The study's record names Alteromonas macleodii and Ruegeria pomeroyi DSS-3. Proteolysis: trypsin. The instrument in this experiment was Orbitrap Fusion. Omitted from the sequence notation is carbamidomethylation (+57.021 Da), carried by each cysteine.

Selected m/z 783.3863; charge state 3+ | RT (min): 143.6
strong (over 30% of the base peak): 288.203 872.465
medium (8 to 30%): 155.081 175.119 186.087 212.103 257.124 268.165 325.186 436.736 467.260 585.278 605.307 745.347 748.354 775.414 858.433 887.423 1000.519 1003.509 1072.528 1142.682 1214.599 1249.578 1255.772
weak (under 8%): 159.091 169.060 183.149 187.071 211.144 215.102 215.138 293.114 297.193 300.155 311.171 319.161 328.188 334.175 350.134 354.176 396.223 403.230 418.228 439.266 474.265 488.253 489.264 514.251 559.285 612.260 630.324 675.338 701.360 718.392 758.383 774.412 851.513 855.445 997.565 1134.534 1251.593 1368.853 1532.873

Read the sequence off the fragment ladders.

The precursor ion (m/z 783.3863, charge 3+) has a neutral mass of 2347.137 Da.

y fragments, read from the C-terminus, starting with one water and one proton (19.018):
y1 175.119: +156.101 = R
y2 288.203: +113.084 = L/I
y3 403.230: +115.027 = D
y4 474.265: +71.035 = A
y5 605.307: +131.042 = M
y6 718.392: +113.085 = L/I
y7 775.414: +57.022 = G
y8 872.465: +97.051 = P
y9 1003.509: +131.044 = M
y10 1134.534: +131.025 = M
y11 1249.578: +115.044 = D
End of the y ladder to MH+: 1098.57 = a gap, left open

The b series goes from the N-terminus, and its starting value is a proton (1.007):
b? 354.176: +353.169 = a gap, left open
b? 467.260: +113.084 = L/I
b? 630.324: +163.064 = Y
b? 701.360: +71.036 = A
b? 758.383: +57.023 = G
b? 887.423: +129.040 = E
b? 1000.519: +113.096 = L/I
b? 1214.599: +214.080 = a gap that may be D + V (this step gives no order)

Across the two ladders, b 1000.519 to the complement of y 1249.578: 99.05 = V

From these steps alone: [353.169]LYAGELVDMMPGLMADLR. I and L are not distinguished.

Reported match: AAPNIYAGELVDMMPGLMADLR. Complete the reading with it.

The gap of 353.169 is AAPN, calculated 353.170.
Total: 2347.137 Da calculated, 2347.137 Da from the precursor.

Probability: 99%
Peak identities: y(1) 175.119, y(2) 288.203, y(3) 403.230, y(4) 474.265, y(5) 605.307, y(6) 718.392, y(7) 775.414, y(8) 872.465, y(8)++ 436.736, y(9) 1003.509, y(10) 1134.534, y(11) 1249.578, b(4) 354.176, b(5) 467.260, b(6) 630.324, b(7) 701.360, b(8) 758.383, b(9) 887.423, b(10) 1000.519, b(12) 1214.599, y(8)-NH3 855.445, a(5) 439.266, int. PG 155.081, int. GE-H2O 169.060, int. GE 187.071, int. PN 212.103, int. VD 215.102, int. PGL 268.165, int. GEL 300.155, int. PNI 325.186, int. LVD 328.188, int. APNI 396.223, int. PNIY 488.253, int. PNIYA 559.285